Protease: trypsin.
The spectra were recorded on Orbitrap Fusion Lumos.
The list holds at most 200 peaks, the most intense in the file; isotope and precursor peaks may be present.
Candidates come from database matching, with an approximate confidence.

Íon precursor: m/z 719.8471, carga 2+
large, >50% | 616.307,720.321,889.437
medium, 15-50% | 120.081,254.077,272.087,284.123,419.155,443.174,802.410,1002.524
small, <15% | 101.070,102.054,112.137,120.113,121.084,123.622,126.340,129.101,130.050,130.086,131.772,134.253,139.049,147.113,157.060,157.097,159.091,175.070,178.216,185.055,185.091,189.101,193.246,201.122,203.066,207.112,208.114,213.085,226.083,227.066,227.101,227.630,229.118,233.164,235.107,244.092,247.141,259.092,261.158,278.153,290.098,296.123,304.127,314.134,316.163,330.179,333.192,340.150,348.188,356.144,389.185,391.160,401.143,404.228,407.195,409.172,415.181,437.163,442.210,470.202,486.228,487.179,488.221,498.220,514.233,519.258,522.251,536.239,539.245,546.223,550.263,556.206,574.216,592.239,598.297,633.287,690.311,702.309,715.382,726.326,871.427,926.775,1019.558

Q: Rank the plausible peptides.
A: DSSFLSSVPDAWK
ID confidence: 0.99

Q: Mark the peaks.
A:
147.113 → y1
333.192 → y2
404.228 → y3
519.258 → y4
616.307 → y5
715.382 → y6
802.410 → y7
889.437 → y8
1002.524 → y9
203.066 → b2
290.098 → b3
437.163 → b4
129.101 → y1-18
130.086 → y1-17
316.163 → y2-17
598.297 → y5-18
871.427 → y8-18
185.055 → b2-18
272.087 → b3-18
419.155 → b4-18
175.070 → a2
409.172 → a4
185.091 → internal-PD-28
201.122 → internal-LS
207.112 → internal-SF-28
213.085 → internal-PD
233.164 → internal-FL-28
235.107 → internal-SF
261.158 → internal-FL
284.123 → internal-PDA
330.179 → internal-SFL-18
348.188 → internal-SFL
470.202 → internal-PDAW
120.081 → imm. F
159.091 → imm. W
121.084 → imm. F 13C
208.114 → internal-SF-28 13C

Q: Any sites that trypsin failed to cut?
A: No missed cleavages.